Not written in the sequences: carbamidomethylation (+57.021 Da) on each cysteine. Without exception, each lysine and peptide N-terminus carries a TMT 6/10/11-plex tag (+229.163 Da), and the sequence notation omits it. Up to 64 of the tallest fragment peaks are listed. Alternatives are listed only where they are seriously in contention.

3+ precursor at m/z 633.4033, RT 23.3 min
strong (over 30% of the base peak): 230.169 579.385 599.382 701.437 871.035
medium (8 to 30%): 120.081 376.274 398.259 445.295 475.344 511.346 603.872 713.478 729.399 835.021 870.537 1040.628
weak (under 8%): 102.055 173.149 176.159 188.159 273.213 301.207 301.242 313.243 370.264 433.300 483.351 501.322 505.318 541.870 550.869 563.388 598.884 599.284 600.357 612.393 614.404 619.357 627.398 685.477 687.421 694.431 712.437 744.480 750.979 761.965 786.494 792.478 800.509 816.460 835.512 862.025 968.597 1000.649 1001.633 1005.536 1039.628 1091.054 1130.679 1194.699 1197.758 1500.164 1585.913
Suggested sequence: PAITLKDPEVK, high
Elemental formula: C79[13C]12H155N16[15N]3O23; Calculated monoisotopic mass: 1897.1857 Da; Matched intensity: 50%; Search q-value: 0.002
Peaks accounted for: 102.055 -> E immonium, 230.169 -> intact tag, 370.264 -> a2, 376.274 -> y1, 398.259 -> b2, 475.344 -> y2, 483.351 -> a3, 511.346 -> b3, 541.870 -> b6^2, 599.382 -> b7^2, 612.393 -> b4, 627.398 -> precursor-H2O^3, 685.477 -> ITLK internal, 687.421 -> TLKD internal, 694.431 -> y8^2, 701.437 -> y4, 712.437 -> b9^2, 750.979 -> y9^2, 761.965 -> b10^2, 786.494 -> y10^2, 816.460 -> y5, 1197.758 -> b7

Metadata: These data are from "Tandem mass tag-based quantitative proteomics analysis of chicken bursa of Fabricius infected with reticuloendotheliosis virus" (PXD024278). The analysed material came from Gallus gallus. Sample details: strain: specific-pathogen-free chicken; material: bursa of Fabricius; fraction: 5. Cleavage enzyme: trypsin. For these measurements the instrument was Q Exactive Plus and fragmentation was done by HCD.